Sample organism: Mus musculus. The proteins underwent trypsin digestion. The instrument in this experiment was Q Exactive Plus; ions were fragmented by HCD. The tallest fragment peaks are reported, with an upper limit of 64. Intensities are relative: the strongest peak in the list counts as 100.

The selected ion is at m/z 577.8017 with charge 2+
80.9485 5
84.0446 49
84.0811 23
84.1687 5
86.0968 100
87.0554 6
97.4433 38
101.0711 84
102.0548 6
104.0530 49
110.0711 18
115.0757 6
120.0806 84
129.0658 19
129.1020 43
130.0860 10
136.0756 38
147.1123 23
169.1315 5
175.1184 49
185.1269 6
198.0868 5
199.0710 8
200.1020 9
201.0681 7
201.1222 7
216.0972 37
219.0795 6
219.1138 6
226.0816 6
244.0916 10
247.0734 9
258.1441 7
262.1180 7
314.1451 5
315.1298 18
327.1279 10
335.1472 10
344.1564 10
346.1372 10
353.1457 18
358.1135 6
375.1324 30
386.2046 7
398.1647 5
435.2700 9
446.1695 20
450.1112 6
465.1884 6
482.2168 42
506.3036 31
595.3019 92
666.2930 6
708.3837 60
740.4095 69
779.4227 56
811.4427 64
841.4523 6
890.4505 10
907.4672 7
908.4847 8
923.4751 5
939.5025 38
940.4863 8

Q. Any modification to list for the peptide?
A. No, nothing to report.

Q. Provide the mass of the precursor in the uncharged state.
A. Applying (m/z − 1.00728) × 2 yields 1153.589 Da.

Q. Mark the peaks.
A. 175.12 [y1+]; 435.27 [y3+]; 506.30 [y4+]; 740.41 [y6+]; 811.44 [y7+]; 939.50 [y8+]; 216.10 [b2+]; 344.16 [b3+]; 198.09 [b2-H2O+]; 199.07 [b2-NH3+]; 327.13 [b3-NH3+]; 398.16 [b4-NH3+]; 314.15 [int NQA]; 84.04 [imm. Q-NH3]; 86.10 [imm. L/I]; 87.06 [imm. N]; 101.07 [imm. Q]; 120.08 [imm. F]; 136.08 [imm. Y]

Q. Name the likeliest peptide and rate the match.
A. TNQAYAAFLR (confident)